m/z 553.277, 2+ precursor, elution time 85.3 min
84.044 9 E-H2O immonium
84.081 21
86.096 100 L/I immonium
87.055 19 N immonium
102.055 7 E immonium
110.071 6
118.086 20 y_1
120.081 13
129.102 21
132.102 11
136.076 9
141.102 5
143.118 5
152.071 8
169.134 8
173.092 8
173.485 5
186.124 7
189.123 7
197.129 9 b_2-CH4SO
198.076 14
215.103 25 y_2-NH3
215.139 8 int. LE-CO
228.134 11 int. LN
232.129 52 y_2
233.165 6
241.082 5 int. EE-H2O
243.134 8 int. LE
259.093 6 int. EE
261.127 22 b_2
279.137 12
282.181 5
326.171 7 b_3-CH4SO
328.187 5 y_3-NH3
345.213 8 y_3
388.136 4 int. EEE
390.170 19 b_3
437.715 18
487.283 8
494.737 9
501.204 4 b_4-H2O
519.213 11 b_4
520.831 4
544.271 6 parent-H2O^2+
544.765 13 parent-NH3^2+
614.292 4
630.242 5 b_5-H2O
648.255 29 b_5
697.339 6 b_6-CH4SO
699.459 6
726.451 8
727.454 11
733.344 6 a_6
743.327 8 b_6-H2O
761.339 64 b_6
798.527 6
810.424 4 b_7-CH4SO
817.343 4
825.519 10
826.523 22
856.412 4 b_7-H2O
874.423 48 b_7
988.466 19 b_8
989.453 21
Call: M[Oxidation]LEEELLNV (confidence 99%)
Chemical formula: C47H80N10O18S; Bonds covered: 7 of 8; Protein match: Synaptonemal complex protein 2 (SYCP2, Q9BX26); Residues: 1505-1513; Protein's organism: Homo sapiens

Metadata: The sample derives from Homo sapiens. The sample: run type: fraction series; strain: SK-N-MC expressing HLA-A*02:01; material: cells; health: Ewing sarcoma; treatment: interferon gamma; dose: 100 IU/mL; time: 24 h; extract: HLA class I peptides (bb7.2 immunoprecipitation); fraction: 7. The analysis was done without digesting the sample with a protease. Instrument: Orbitrap Fusion (fragmentation by HCD).